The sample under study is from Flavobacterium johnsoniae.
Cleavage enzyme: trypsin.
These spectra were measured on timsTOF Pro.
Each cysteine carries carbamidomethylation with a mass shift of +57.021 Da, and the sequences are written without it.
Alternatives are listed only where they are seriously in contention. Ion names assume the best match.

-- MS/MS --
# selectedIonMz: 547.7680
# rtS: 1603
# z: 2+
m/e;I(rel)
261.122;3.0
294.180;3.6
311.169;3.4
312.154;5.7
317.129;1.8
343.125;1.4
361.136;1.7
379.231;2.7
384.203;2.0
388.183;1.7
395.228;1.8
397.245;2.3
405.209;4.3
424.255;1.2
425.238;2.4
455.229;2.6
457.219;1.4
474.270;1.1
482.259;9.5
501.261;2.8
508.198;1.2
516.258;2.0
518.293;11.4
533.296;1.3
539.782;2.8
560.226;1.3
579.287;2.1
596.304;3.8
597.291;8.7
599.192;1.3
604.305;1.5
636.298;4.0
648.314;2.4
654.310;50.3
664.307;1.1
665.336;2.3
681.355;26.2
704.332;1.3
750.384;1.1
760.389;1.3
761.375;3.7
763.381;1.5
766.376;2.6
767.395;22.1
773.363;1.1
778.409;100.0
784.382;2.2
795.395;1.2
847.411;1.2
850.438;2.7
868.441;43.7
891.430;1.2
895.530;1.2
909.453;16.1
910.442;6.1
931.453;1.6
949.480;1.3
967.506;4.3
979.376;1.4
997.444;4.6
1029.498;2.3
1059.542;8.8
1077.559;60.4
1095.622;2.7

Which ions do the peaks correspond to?
* 405.209 = y3 +TER
* 518.293 = y4 +I
* 681.355 = y5 +Y
* 778.409 = y6 +P
* 909.453 = y7 +M
* 455.229 = y7++
* 317.129 = b3 +ANM
* 388.183 = y3-NH3
* 501.261 = y4-NH3
* 761.375 = y6-NH3
* 891.430 = y7-H2O
* 773.363 = b7-H2O

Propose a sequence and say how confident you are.
ANMPYITER [almost certain]

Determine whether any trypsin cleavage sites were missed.
Zero.

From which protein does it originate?
Small ribosomal subunit protein uS2 (rpsB, A5FJG9), residues 88 to 96.